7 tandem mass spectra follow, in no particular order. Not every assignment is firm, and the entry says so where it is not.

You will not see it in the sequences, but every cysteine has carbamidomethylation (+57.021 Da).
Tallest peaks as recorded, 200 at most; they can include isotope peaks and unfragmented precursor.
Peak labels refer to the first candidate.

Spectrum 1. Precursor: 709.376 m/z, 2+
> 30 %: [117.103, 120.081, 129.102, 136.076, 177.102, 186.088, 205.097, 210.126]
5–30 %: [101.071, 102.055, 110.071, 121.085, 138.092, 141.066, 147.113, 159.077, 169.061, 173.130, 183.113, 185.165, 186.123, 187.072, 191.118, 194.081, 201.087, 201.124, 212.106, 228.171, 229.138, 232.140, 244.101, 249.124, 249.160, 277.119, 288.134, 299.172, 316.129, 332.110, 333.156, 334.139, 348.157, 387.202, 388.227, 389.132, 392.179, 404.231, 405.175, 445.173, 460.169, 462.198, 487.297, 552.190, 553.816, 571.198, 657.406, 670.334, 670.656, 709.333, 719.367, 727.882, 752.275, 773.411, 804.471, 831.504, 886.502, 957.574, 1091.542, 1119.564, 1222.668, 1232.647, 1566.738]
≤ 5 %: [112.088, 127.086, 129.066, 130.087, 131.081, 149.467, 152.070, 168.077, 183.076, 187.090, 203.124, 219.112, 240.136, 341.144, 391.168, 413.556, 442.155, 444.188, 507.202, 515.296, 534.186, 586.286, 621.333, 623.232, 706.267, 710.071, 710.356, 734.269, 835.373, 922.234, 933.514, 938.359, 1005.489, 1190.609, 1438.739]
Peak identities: 232.140 y2 | 388.227 y4 | 487.297 y5 | 657.406 y7 | 804.471 y8 | 933.514 y9 | 1119.564 y11 | 1232.647 y12 | 186.088 b2 | 299.172 b3 | 168.077 b2-H2O | 169.061 b2-NH3 | 348.157 int. EFA | 101.071 immonium Q | 102.055 immonium E | 112.088 immonium R-NH3 | 120.081 immonium F | 121.085 immonium F M+1 | 187.090 b2 M+1
Candidates:
1. GQIGEEFAVVGVGR	very strong
Elemental formula: C62H100N18O20 | Protein match: Glucose-6-phosphate 1-dehydrogenase (zwf, P54547)

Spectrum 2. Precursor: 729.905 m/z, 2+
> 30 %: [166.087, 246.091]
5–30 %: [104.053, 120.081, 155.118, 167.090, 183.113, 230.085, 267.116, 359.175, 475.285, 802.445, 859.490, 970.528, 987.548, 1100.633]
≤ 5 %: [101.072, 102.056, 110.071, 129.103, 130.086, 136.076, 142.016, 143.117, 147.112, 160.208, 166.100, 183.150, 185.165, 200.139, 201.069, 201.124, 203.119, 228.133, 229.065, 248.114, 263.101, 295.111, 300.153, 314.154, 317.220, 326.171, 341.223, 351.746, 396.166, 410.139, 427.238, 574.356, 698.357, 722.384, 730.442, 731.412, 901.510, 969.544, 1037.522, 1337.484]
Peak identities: 147.112 y1 | 317.220 y3 | 475.285 y5 | 574.356 y6 | 859.490 y9 | 987.548 y10 | 1100.633 y11 | 246.091 b2 | 359.175 b3 | 129.103 y1-H2O | 130.086 y1-NH3 | 969.544 y10-H2O | 970.528 y10-NH3 | 229.065 b2-NH3 | 101.072 immonium Q | 104.053 immonium M
Candidates:
1. MNIIQGN[+0.9840]LVGTGLK	strong
Elemental formula: C63H111N17O20S | Protein match: 6,7-dimethyl-8-ribityllumazine synthase (ribH, P11998)

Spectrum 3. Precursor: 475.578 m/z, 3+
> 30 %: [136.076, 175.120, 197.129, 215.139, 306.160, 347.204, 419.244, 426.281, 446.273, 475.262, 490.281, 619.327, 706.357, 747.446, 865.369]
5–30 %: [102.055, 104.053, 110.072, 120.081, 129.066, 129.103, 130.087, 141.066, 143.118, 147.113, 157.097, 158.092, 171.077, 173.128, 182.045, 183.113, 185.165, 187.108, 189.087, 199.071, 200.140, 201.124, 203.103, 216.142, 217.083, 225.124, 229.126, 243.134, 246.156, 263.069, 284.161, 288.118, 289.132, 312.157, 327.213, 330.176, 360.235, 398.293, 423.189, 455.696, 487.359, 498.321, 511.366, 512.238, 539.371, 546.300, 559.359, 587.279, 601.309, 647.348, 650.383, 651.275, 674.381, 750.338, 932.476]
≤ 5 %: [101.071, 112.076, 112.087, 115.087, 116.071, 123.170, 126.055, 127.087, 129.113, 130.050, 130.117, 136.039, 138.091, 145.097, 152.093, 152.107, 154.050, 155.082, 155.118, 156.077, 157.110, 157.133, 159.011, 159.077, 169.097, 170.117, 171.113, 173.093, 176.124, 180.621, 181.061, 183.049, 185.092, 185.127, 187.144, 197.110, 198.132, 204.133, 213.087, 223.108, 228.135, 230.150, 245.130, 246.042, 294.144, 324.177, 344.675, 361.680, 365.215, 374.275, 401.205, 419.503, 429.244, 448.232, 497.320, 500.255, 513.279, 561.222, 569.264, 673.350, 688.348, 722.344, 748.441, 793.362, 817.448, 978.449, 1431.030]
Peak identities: 175.120 y1 | 246.156 y2 | 347.204 y3 | 446.273 y4 | 559.359 y5 | 674.381 y6 | 500.255 b4 | 587.279 b5 | 294.144 b5++ | 750.338 b6 | 865.369 b7 | 978.449 b8 | 157.110 y1-H2O | 158.092 y1-NH3 | 229.126 y2-NH3 | 330.176 y3-NH3 | 429.244 y4-NH3 | 569.264 b5-H2O | 187.108 a2 | 722.344 a6 | 102.055 immonium E | 112.087 immonium R-NH3 | 129.113 immonium R | 136.076 immonium Y | 176.124 y1 M+1
Candidates:
1. DVRESYDIVTAR selected as M+1	very strong
Elemental formula: C60H98N18O22 | Protein match: Ribosomal RNA small subunit methyltransferase G (rsmG, P25813)

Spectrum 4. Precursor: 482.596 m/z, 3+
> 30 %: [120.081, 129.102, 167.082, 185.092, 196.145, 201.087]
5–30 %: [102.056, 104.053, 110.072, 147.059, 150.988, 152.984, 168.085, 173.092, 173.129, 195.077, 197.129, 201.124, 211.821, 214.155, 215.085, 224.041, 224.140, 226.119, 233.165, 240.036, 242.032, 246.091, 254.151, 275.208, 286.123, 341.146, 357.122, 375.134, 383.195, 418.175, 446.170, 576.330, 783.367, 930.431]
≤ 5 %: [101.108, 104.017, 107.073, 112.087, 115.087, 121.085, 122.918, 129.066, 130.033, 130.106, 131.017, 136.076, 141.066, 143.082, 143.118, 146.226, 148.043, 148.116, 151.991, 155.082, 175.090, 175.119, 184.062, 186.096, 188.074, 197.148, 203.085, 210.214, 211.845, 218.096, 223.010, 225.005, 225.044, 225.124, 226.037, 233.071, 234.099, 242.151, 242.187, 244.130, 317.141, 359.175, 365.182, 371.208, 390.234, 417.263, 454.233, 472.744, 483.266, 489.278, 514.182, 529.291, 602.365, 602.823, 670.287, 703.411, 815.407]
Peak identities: 275.208 y2 | 390.234 y3 | 472.744 y8++ | 529.291 y9++ | 602.823 y10++ | 242.151 b2 | 129.102 y1-H2O | 244.130 y4-H2O++ | 224.140 b2-H2O | 225.124 b2-NH3 | 371.208 b3-H2O | 214.155 a2 | 101.108 immonium K | 102.056 immonium E | 112.087 immonium R-NH3 | 120.081 immonium F | 121.085 immonium F M+1 | 130.106 y1-H2O M+1
Candidates:
1. QLFIRPEGN[+0.9840]DKK	moderate

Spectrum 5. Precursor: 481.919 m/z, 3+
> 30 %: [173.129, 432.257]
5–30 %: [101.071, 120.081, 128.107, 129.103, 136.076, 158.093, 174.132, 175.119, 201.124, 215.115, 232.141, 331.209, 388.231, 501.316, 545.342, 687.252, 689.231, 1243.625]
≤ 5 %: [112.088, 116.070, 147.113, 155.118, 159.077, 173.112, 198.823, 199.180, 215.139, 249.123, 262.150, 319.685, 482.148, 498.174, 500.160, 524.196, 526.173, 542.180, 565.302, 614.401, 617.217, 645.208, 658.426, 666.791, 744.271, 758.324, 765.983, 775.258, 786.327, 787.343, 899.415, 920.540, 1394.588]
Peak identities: 175.119 y1 | 232.141 y2 | 331.209 y3 | 432.257 y4 | 545.342 y5 | 658.426 y6 | 1243.625 y11 | 201.124 b2 | 524.196 b5 | 786.327 b7 | 899.415 b8 | 158.093 y1-NH3 | 215.115 y2-NH3 | 173.129 a2 | 215.139 int. IT | 112.088 immonium R-NH3 | 136.076 immonium Y | 174.132 a2 M+1
Candidates:
1. TVDADYVLITVGR + a sodium ion in place of a proton (+21.982 Da) (site open)	strong
Protein match: Dihydrolipoyl dehydrogenase (pdhD, P21880)

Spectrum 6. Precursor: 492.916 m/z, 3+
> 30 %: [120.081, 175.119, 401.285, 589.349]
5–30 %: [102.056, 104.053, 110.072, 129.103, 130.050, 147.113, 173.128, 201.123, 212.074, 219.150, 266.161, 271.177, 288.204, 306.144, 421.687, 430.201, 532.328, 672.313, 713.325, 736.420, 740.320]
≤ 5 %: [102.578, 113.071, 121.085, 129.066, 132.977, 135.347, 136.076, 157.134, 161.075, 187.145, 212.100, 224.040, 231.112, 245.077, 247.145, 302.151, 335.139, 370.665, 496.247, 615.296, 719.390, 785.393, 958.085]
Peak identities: 175.119 y1 | 288.204 y2 | 401.285 y3 | 532.328 y4 | 589.349 y5 | 736.420 y6 | 266.161 b2 | 496.247 b4 | 306.144 b5++ | 740.320 b6 | 370.665 b6++ | 271.177 y2-NH3 | 719.390 y6-NH3 | 245.077 int. ED | 302.151 int. GMI | 102.056 immonium E | 104.053 immonium M | 110.072 immonium H | 120.081 immonium F | 121.085 immonium F M+1
Candidates:
1. HKTEDEFGMILR selected as M+1	very strong
Elemental formula: C64H102N18O20S | Protein match: Type III pantothenate kinase (coaX, P37564)

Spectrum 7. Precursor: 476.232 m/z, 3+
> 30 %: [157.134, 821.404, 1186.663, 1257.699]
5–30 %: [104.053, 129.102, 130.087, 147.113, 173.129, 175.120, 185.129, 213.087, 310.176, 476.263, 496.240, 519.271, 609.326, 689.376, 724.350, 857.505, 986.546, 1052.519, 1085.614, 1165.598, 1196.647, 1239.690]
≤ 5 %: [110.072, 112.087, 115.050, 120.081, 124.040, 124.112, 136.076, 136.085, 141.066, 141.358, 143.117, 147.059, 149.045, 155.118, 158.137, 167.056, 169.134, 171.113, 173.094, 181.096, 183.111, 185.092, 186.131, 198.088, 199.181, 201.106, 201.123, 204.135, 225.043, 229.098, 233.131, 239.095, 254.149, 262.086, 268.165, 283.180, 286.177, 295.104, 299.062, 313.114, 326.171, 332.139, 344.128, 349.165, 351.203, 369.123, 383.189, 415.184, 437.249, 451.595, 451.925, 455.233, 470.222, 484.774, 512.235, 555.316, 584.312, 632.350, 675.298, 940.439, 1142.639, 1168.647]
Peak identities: 147.113 y1 | 204.135 y2 | 351.203 y3 | 470.222 y7++ | 1052.519 y8 | 1165.598 y9 | 115.050 b2 | 262.086 b3 | 129.102 y1-H2O | 130.087 y1-NH3 | 198.088 b3-CH4SO | 104.053 immonium M | 112.087 immonium R-NH3 | 120.081 immonium F
Candidates:
1. GGM[+15.9949]ILCRE[+14.0157]EFGK	very weak
2. GGM[+15.9949]ILCREE[+14.0157]FGK	very weak
3. GGM[+15.9949]ILCR[+14.0157]EEFGK	very weak
Same sequence; the site is what is uncertain.

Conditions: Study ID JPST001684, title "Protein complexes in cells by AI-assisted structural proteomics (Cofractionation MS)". Species of origin: Bacillus subtilis subsp. subtilis str. 168. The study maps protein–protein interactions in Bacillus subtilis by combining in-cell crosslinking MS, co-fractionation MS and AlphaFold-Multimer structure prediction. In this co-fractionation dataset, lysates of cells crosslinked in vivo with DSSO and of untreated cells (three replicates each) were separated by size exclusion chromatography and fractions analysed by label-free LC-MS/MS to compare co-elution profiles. Sample details: strain: 168. enzyme=trypsin. The instrument in this experiment was Q Exactive.